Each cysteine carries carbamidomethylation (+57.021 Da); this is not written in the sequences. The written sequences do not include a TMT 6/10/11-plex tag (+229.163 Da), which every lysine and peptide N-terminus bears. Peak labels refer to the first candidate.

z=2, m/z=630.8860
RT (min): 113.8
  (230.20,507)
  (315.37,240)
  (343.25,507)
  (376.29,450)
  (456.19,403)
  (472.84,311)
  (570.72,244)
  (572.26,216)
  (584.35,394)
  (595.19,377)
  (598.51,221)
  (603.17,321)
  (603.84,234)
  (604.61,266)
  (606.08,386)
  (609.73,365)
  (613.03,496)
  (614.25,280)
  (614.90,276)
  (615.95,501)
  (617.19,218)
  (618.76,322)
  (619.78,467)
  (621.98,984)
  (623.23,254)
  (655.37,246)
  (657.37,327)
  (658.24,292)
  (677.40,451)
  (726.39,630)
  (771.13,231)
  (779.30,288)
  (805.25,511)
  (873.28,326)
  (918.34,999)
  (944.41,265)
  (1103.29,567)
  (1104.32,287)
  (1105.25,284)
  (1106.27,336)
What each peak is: 315.37 -> a1 | 343.25 -> b1 | 456.19 -> b2 | 584.35 -> b3 | 606.08 -> y6 | 621.98 -> p-H2O²⁺ | 655.37 -> b4 | 677.40 -> y7 | 726.39 -> b5 | 805.25 -> y8 | 873.28 -> b6 | 918.34 -> y9 | 944.41 -> b7
Proposed sequence: LLQAAFAAAR
Certainty: near certain
Modifications: only the fixed ones | Molecular formula: C55[13C]4H98N15[15N]O14 | Error: +1.7 ppm | Share of listed intensity explained: 42% | Bonds covered: 7 of 9 | Species: Homo sapiens | Stretches of unproven order: A8-R10

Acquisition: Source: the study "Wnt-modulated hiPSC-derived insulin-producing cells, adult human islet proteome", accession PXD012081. The biological material was derived from Homo sapiens. Sample conditions: run type: fraction series; material: hiPSC-derived pancreatic endocrine cells and adult pancreatic islets (mixed in TMT pool); extract: basic pH reversed-phase peptide fraction. Enzyme: trypsin. MS2 spectra: CID, acquired on Orbitrap Fusion. The fragment scans are low resolution (about ±0.5 m/z).